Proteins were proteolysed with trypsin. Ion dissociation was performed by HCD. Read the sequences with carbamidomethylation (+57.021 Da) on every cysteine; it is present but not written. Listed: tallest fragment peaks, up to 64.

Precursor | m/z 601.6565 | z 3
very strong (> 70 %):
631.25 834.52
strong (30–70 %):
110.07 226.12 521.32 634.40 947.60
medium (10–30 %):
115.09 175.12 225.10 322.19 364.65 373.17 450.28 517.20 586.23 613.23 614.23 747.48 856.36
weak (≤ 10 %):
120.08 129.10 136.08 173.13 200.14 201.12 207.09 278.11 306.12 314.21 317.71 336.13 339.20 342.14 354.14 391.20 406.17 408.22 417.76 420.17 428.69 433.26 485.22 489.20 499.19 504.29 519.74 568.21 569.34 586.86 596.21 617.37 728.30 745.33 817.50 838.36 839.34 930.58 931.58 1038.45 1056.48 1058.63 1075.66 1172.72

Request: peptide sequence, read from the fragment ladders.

The precursor has m/z 601.6565 and charge 3+, which gives a neutral mass of 1801.948 Da.

y series read C-terminus first; origin at water plus a proton (19.018):
y1 175.12: +156.10 = R
y2 322.19: +147.07 = F
y3 450.28: +128.09 = K
y4 521.32: +71.04 = A
y5 634.40: +113.08 = L/I
y6 747.48: +113.08 = L/I
y7 834.52: +87.04 = S
y8 947.60: +113.08 = L/I
y9 1075.66: +128.06 = Q
y10 1172.72: +97.06 = P
Last y ion to MH+: 630.23 = an unread stretch

b ions, from the N-terminus, starting at a proton (1.007):
b2 225.10: +224.09 = a gap that fits H + S (order open)
b3 354.14: +129.04 = E
b4 517.20: +163.06 = Y
b5 631.25: +114.05 = N
b6 728.30: +97.05 = P
b7 856.36: +128.06 = Q
b9 1056.48: +200.12 = a gap that fits L/I + S, or T + V (order open)

Combined: {224.09}EYNPQLSLLAKFR. These steps give only the mass of each gap. I and L are not distinguished.

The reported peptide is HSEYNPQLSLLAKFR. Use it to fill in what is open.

- HS: calculated 224.091, observed 224.09
Total: 1801.948 Da calculated, 1801.948 Da from the precursor.

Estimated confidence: secure, 99%
Fragment annotation: {"175.12": "y1", "322.19": "y2", "450.28": "y3", "521.32": "y4", "634.40": "y5", "317.71": "y5++", "747.48": "y6", "834.52": "y7", "417.76": "y7++", "947.60": "y8", "1075.66": "y9", "1172.72": "y10", "586.86": "y10++", "225.10": "b2", "354.14": "b3", "517.20": "b4", "631.25": "b5", "728.30": "b6", "364.65": "b6++", "856.36": "b7", "428.69": "b7++", "485.22": "b8++", "1056.48": "b9", "433.26": "y3-NH3", "504.29": "y4-NH3", "617.37": "y5-NH3", "930.58": "y8-NH3", "1058.63": "y9-NH3", "207.09": "b2-H2O", "336.13": "b3-H2O", "499.19": "b4-H2O", "613.23": "b5-H2O", "614.23": "b5-NH3", "420.17": "b7-NH3++", "519.74": "b9-H2O++", "489.20": "a4", "173.13": "LS-CO internal", "200.14": "AK internal", "201.12": "LS internal", "226.12": "PQ internal", "278.11": "YN internal", "314.21": "LSL internal", "339.20": "PQL internal", "110.07": "H immonium", "120.08": "F immonium", "136.08": "Y immonium"}